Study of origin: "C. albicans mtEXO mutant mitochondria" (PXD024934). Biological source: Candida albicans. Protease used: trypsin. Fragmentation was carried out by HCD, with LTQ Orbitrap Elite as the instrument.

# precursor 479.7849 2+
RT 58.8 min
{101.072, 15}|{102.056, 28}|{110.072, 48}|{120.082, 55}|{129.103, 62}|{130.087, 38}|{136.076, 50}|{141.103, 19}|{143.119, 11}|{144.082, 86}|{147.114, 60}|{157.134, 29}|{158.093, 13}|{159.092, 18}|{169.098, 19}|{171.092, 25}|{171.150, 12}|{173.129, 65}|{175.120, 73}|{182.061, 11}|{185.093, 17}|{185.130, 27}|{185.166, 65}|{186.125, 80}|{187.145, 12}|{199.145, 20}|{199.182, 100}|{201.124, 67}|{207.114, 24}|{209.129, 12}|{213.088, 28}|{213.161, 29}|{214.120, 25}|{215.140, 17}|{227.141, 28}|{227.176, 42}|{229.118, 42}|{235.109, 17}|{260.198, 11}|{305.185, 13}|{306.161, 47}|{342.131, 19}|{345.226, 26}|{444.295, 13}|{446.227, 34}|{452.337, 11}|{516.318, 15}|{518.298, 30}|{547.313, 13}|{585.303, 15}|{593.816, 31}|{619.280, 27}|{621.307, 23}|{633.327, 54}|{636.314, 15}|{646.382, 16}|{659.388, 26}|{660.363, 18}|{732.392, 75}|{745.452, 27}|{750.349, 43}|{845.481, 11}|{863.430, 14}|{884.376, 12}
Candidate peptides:
1) LLVDGSGGLK (very strong, 99%)
PTMs: none
Molecular formula: C42H75N11O14
Calculated mass: 957.5495 Da
Mass error: +6.0 ppm
Source protein: T-complex protein 1 subunit zeta (CCT6, A0A1D8PMN9)
Taxon: Candida albicans
Stretches of unproven order: G5-G8
Fragment matches:
{101.072, 15} [none]|{102.056, 28} [none]|{110.072, 48} [none]|{120.082, 55} [none]|{129.103, 62} [y1-H2O]|{130.087, 38} [y1-NH3]|{136.076, 50} [none]|{141.103, 19} [none]|{143.119, 11} [none]|{144.082, 86} [none]|{147.114, 60} [y1]|{157.134, 29} [none]|{158.093, 13} [none]|{159.092, 18} [none]|{169.098, 19} [none]|{171.092, 25} [none]|{171.150, 12} [none]|{173.129, 65} [none]|{175.120, 73} [none]|{182.061, 11} [none]|{185.093, 17} [none]|{185.130, 27} [none]|{185.166, 65} [none]|{186.125, 80} [none]|{187.145, 12} [none]|{199.145, 20} [none]|{199.182, 100} [a2]|{201.124, 67} [none]|{207.114, 24} [none]|{209.129, 12} [none]|{213.088, 28} [none]|{213.161, 29} [none]|{214.120, 25} [none]|{215.140, 17} [none]|{227.141, 28} [none]|{227.176, 42} [b2]|{229.118, 42} [none]|{235.109, 17} [none]|{260.198, 11} [y2]|{305.185, 13} [none]|{306.161, 47} [none]|{342.131, 19} [none]|{345.226, 26} [none]|{444.295, 13} [none]|{446.227, 34} [none]|{452.337, 11} [none]|{516.318, 15} [none]|{518.298, 30} [y6]|{547.313, 13} [none]|{585.303, 15} [none]|{593.816, 31} [none]|{619.280, 27} [none]|{621.307, 23} [none]|{633.327, 54} [y7]|{636.314, 15} [none]|{646.382, 16} [none]|{659.388, 26} [none]|{660.363, 18} [none]|{732.392, 75} [y8]|{745.452, 27} [none]|{750.349, 43} [none]|{845.481, 11} [y9]|{863.430, 14} [none]|{884.376, 12} [none]